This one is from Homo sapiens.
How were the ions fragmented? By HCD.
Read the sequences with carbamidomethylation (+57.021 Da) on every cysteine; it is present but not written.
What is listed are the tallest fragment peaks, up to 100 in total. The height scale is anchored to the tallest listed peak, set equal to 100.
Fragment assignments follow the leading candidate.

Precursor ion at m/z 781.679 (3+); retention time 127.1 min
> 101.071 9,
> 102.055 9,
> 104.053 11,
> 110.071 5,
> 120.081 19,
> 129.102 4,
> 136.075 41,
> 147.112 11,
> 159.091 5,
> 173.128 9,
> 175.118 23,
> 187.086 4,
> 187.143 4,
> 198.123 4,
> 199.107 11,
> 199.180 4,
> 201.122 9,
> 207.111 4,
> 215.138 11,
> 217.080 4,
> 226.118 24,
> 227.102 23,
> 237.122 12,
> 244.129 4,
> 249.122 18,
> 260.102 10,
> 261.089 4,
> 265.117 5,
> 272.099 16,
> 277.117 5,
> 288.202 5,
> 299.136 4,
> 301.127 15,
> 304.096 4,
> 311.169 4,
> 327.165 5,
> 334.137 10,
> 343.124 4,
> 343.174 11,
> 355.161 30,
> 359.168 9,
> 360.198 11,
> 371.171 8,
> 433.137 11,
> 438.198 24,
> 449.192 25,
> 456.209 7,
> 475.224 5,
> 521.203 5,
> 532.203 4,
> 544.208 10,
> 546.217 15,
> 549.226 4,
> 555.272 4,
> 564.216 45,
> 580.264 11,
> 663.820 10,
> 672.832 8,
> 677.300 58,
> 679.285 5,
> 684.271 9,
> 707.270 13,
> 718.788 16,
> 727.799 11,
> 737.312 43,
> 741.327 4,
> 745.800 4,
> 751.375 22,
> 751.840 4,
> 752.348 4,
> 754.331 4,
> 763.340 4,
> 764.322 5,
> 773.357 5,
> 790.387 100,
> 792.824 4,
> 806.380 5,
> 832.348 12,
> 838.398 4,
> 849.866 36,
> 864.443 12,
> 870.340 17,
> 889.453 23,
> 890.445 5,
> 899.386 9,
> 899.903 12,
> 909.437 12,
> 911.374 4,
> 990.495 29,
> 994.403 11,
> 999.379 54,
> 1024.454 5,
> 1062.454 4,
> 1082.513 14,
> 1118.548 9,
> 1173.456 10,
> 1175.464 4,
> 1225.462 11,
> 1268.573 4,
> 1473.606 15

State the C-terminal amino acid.
Arginine [R].

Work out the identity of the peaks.
175.118,y1
449.192,y3
564.216,y4
677.300,y5
790.387,y6
889.453,y7
990.495,y8
1118.548,y9
672.832,y11 2+
301.127,b2
544.208,b5
707.270,b6
870.340,b7
999.379,b8
1225.462,b10
727.799,b12 2+
546.217,y4-H2O
773.357,y6-NH3
663.820,y11-H2O 2+
718.788,b12-H2O 2+
679.285,a6
173.128,internal-TV-CO
199.107,internal-EP-CO
201.122,internal-TV
227.102,internal-EP
355.161,internal-PEQ
456.209,internal-PEQT
555.272,internal-PEQTV
101.071,immonium Q
102.055,immonium E
110.071,immonium H
136.075,immonium Y

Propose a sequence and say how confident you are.
  YHN[Deamidated]GAYYEPEQTVLIDNCR (99%)

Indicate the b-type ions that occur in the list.
b2, b5, b6, b7, b8, b10 and b12.